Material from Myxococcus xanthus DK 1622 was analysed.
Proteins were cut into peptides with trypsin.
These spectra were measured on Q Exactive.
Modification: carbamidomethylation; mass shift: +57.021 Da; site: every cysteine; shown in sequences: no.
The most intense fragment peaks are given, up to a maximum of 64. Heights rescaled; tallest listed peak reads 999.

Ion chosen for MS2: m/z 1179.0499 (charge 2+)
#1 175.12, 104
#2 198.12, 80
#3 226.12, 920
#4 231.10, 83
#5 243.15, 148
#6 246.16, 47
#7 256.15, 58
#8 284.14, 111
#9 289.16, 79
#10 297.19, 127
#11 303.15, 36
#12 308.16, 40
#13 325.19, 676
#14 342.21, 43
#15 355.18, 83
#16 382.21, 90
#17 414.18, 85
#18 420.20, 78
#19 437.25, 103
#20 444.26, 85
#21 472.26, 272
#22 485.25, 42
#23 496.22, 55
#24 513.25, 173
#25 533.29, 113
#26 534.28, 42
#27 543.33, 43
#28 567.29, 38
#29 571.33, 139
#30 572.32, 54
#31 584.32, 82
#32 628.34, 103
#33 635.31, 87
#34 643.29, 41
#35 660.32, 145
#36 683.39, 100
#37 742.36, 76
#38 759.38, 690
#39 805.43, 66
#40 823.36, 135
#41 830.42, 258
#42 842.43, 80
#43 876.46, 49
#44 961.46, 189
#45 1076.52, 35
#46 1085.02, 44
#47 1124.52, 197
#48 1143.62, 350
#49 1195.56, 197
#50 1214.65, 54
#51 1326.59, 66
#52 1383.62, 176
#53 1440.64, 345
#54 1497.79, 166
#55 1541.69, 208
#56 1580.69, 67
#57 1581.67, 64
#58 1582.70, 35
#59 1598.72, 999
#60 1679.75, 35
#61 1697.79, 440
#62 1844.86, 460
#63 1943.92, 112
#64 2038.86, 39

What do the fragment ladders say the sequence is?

Given a precursor m/z of 1179.0499 and a charge of 2+, the neutral mass equals 2356.085 Da.

y series, C-terminal end first, starting from the mass of water plus a proton (19.018):
y1 175.12: +156.10 = R
y2 289.16: +114.04 = N
y3 420.20: +131.04 = M
y4 533.29: +113.09 = L/I
y? 830.42: +297.13 = a stretch that the mass alone does not identify
y? 961.46: +131.04 = M
y? 1124.52: +163.06 = Y
y? 1195.56: +71.04 = A
y? 1326.59: +131.03 = M
y? 1383.62: +57.03 = G
y? 1440.64: +57.02 = G
y? 1541.69: +101.05 = T
y? 1697.79: +156.10 = possibly R, or G + V (order not shown)
y? 1844.86: +147.07 = F
y? 1943.92: +99.06 = V
Last y -> MH+ (whole peptide): 413.17 = a stretch that the mass alone does not identify

b ions in order from the N-terminus, measured from a proton (1.007):
b? 414.18: +413.17 = a stretch that the mass alone does not identify
b? 513.25: +99.07 = V
b? 660.32: +147.07 = F
b? 759.38: +99.06 = V
b? 1598.72: +839.34 = a stretch that the mass alone does not identify

Given the precursor mass, the b ion at 759.38 and the y ion at 1541.69 break bonds that are 57.03 apart: G
Given the precursor mass, the b ion at 1598.72 and the y ion at 830.42 break bonds that are 71.04 apart: A
Given the precursor mass, the b ion at 1598.72 and the y ion at 533.29 break bonds that are 226.09 apart: possibly E + P (order not shown)

Partial sequence: <gap 413.17>VFVGTGGMAYMA<gap 226.09>LMNR. Each L may be isoleucine.

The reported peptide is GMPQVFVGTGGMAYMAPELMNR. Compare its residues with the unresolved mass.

Gap 413.17 -> GMPQ (413.173)
Gap 226.09 -> PE (226.095)
Its calculated mass is 2356.084 Da, and the precursor gives 2356.085.

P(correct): 0.99
Interpreted peaks: y1 175.12; PQ-CO internal 198.12; PQ internal 226.12; y2 289.16; PQV internal 325.19; b4 414.18; y3 420.20; PQVF internal 472.26; a5 485.25; b5-NH3 496.22; b5 513.25; y4 533.29; PQVFV internal 571.33; PQVFVG internal 628.34; b6-NH3 643.29; b6 660.32; b7-NH3 742.36; b7 759.38; y7 830.42; y8 961.46; y20-NH3++ 1076.52; y20++ 1085.02; y9 1124.52; y10 1195.56; y11 1326.59; y12 1383.62; y13 1440.64; y14 1541.69; b16-H2O 1580.69; b16 1598.72; y16 1697.79; y17 1844.86; y18 1943.92
Apparently also in the isolation window: TEDLEGTQHVFMDTYAAEPWAPGLAGLPYEAR (3+), giving b2 231.10; y2 246.16; y5 635.31; y8 876.46; y11 1143.62; y12 1214.65; y14 1497.79; b18 2038.86